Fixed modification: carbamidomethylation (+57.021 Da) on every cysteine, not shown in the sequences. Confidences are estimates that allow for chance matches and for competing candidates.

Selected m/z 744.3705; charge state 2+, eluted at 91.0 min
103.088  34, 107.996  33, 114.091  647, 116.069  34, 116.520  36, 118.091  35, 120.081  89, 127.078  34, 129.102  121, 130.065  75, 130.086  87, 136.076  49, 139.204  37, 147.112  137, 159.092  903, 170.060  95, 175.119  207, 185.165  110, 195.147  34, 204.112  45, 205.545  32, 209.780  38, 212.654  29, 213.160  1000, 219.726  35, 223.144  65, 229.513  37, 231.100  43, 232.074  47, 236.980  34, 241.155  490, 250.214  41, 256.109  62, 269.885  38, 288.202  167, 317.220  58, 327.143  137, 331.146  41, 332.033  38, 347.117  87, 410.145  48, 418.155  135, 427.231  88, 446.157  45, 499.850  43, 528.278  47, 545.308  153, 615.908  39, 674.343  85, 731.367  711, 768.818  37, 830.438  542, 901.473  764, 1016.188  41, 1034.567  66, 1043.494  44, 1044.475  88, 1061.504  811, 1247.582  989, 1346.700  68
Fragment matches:
- 175.12: y1 +R
- 288.20: y2 +L
- 545.31: y4 +QE
- 674.34: y5 +E
- 731.37: y6 +G
- 830.44: y7 +V
- 901.47: y8 +A
- 1061.50: y9 +C
- 1247.58: y10 +W
- 241.16: b2 +[Acetyl]-VV
- 427.23: b3 +W
- 528.28: y4-NH3
- 1043.49: y9-H2O
- 1044.48: y9-NH3
- 223.14: b2-H2O
- 114.09: a1
- 213.16: a2
- 232.07: CA internal
- 331.15: CAV internal
- 347.12: WC internal
- 418.16: WCA internal
- 159.09: immonium W
Putative IDs:
1. [Acetyl]-VVWCAVGEQELR - 0.99
Molecular formula: C65H102N18O20S | Calculated mass: 1486.7238 Da | Error: +1.7 ppm | Share of listed intensity explained: 79% | Protein: Lactotransferrin (LTF, P02788) | Measured neutral mass: 1486.726 Da

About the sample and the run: The material is from Homo sapiens. Proteolysis: trypsin. Fragmentation method: HCD.